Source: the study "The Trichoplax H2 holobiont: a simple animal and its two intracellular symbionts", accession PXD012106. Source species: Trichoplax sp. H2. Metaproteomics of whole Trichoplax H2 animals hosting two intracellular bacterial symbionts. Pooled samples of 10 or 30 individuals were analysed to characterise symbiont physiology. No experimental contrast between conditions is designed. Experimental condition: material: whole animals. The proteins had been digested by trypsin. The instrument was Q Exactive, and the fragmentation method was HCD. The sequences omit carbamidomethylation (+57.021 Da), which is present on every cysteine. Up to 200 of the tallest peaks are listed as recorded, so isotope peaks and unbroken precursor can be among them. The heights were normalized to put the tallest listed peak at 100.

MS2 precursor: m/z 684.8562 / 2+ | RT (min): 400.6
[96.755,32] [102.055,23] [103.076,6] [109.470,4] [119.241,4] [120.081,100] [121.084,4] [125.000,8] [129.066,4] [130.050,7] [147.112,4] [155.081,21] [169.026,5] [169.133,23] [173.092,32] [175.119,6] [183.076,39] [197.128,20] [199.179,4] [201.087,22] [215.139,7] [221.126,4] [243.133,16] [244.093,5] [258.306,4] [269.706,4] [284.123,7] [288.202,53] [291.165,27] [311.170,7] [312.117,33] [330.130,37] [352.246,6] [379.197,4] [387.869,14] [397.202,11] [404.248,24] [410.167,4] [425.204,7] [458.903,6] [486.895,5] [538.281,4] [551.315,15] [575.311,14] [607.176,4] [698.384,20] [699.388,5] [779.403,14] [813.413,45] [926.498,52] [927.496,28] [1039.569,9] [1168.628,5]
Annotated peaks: 147.112 (y1 +K) | 291.165 (y3 +GS) | 404.248 (y4 +L) | 551.315 (y5 +F) | 698.384 (y6 +F) | 813.413 (y7 +D) | 926.498 (y8 +I) | 1039.569 (y9 +I) | 1168.628 (y10 +E) | 201.087 (b2 +EA) | 330.130 (b3 +E) | 183.076 (b2-H2O) | 312.117 (b3-H2O) | 425.204 (b4-H2O) | 538.281 (b5-H2O) | 102.055 (a1) | 173.092 (a2) | 215.139 (int(EI-CO)) | 243.133 (int(EI)) | 410.167 (int(DFF)) | 120.081 (Imm-F) | 121.084 (Imm-F M+1) | 699.388 (y6 M+1) | 927.496 (y8 M+1)
Sequence: EAEIIDFFLGSK, probability 99%
Modified residues: none | Precursor error: +0.4 ppm | Intensity explained: 65% | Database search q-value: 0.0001